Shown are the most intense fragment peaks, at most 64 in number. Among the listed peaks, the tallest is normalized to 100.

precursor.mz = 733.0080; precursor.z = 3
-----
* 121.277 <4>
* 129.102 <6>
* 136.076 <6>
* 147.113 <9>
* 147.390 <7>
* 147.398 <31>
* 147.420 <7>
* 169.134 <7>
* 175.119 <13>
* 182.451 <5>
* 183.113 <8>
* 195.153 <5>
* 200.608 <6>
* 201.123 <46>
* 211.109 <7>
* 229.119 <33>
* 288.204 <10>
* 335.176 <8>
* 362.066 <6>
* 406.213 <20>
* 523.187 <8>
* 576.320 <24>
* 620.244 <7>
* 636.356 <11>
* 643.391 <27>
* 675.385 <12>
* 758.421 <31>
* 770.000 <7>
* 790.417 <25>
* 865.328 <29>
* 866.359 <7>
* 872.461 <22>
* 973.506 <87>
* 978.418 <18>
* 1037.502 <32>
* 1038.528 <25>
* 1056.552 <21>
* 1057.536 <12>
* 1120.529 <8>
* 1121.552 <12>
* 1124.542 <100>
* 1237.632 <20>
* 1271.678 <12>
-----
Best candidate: MLM[+31.9898]DPMGGIVM[+15.9949]TNDGNAILR
How sure: toss-up, 45%
Competing matches: M[+31.9898]LMDPMGGIVM[+15.9949]TNDGNAILR - toss-up, 40%; anything else - long shot, 15%
The site of the modification is ambiguous.
Marked peaks under the best match: y1 +R = 175.119, y2 +L = 288.204, y6 = 643.391, y7 +D = 758.421, y8 +N = 872.461, y9 +T = 973.506, y10 +M[+15.9949] = 1120.529, b4 = 523.187, b5 +P = 620.244, b8 +MGG = 865.328, b9 +I = 978.418, y10-64 = 1056.552

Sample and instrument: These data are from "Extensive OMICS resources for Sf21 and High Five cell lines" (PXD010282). Species in the dataset: Spodoptera frugiperda and Trichoplusia ni. The sample: strain: High Five; material: cells; extract: tryptic peptides, high pH reversed-phase prefractionated; method: MaxQuant Andromeda peak list, HCD FTMS. Enzymatic digestion was performed using trypsin. Fragment peaks have been charge-reduced to 1+ wherever their charge could be determined.